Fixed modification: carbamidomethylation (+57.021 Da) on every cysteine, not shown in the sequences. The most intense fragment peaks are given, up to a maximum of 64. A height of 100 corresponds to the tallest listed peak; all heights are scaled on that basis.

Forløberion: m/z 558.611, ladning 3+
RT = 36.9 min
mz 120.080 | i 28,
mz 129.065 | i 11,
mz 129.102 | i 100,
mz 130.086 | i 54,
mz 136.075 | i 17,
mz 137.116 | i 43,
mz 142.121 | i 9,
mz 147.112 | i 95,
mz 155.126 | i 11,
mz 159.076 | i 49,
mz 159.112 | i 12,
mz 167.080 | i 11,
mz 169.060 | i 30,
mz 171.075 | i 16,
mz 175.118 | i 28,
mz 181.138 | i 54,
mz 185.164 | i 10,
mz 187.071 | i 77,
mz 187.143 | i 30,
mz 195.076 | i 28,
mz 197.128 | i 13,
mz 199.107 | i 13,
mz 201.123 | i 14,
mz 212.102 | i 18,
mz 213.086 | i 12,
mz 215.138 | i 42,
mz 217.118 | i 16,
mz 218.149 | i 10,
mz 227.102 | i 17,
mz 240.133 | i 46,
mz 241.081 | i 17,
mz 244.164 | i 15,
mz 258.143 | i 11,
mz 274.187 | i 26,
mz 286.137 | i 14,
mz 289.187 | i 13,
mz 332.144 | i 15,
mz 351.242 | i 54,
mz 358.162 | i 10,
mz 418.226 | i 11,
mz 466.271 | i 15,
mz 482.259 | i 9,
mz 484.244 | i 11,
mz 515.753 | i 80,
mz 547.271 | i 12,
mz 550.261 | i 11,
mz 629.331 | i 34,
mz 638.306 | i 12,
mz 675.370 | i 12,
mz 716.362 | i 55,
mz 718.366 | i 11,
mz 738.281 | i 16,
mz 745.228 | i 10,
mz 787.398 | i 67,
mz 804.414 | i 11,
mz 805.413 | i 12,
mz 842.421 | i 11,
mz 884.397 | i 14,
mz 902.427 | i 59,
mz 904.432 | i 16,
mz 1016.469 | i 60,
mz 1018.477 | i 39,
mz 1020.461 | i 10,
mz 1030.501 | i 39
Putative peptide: EGVLTGSPEQ[+0.9840]KEEAAK
Estimated probability: 99%
Close rivals: -
PTMs: deamidation on Q10
Molecular formula: C70H116N18O29
Share of listed intensity explained: 38%
Cleavages seen: 11 of 15
From protein: Stalled ribosome sensor GCN1 (GCN1, Q92616)
Location: 2270-2285
Organism: Homo sapiens
Neutral mass: 1672.811 Da
Fragment matches: y1-H2O (129.10) | y1-NH3 (130.09) | y1 (147.11) | a2 (159.08) | b2-H2O (169.06) | b2 (187.07) | y2-NH3 (201.12) | y2 (218.15) | a3 (258.14) | b3 (286.14) | y3 (289.19) | y4 (418.23) | b5-H2O (482.26) | y9++ (515.75) | y5 (547.27) | y10-H2O++ (550.26) | y12++ (638.31) | y6 (675.37) | y7 (804.41) | y9 (1030.50)

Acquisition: Species of origin: Homo sapiens. Experimental condition: strain: HEK293; material: NOX4 co-immunoprecipitate from cell lysate; treatment: bait: anti-NOX4 antibody; mixed: NOX4 overexpressing versus control HEK293 cells; fraction: gel slice 08. The proteins had been digested by trypsin. Fragmented by HCD.